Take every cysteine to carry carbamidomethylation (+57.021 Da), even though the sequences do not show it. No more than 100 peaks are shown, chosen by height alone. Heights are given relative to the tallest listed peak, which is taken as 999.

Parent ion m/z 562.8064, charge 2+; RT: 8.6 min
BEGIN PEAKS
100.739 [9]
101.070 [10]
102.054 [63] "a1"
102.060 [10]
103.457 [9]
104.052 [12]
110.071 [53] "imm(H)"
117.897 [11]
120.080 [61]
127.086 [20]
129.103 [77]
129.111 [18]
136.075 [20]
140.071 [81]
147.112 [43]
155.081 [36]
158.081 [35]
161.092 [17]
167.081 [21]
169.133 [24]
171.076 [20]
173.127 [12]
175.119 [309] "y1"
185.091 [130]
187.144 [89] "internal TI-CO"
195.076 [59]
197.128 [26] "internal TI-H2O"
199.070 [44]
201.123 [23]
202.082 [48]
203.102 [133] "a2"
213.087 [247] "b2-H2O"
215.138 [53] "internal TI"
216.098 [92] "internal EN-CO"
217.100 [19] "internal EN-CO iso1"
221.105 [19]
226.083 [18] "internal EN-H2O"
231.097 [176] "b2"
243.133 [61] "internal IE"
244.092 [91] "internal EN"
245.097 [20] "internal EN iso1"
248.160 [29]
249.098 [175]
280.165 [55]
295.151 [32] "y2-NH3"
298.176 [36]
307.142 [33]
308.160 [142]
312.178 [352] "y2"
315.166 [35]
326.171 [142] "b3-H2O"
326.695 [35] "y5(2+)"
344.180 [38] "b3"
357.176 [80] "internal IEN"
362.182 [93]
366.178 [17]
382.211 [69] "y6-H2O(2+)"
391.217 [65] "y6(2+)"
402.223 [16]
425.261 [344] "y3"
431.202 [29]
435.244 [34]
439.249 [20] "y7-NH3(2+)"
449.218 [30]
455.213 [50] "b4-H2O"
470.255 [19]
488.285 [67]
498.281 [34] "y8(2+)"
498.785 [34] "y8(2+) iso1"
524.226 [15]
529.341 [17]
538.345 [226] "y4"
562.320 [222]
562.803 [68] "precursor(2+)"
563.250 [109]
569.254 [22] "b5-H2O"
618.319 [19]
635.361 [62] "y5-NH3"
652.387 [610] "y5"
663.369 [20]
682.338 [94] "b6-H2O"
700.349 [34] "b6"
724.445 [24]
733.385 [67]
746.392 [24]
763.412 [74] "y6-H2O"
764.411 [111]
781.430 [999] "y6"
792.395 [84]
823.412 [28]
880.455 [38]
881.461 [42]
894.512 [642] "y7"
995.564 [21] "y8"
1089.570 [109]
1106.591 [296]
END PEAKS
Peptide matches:
- ETIENLLHR - very strong, 99%
PTMs: none; Precursor error: -0.3 ppm; Matched intensity: 66%; Bonds covered: 8 of 8; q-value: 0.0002; Order not shown by the fragments: none

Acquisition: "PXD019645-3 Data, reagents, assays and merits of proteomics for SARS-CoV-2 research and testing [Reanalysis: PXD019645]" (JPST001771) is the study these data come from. Experimental condition: material: cells. Enzyme: trypsin. The peptides were measured on Orbitrap Fusion Lumos.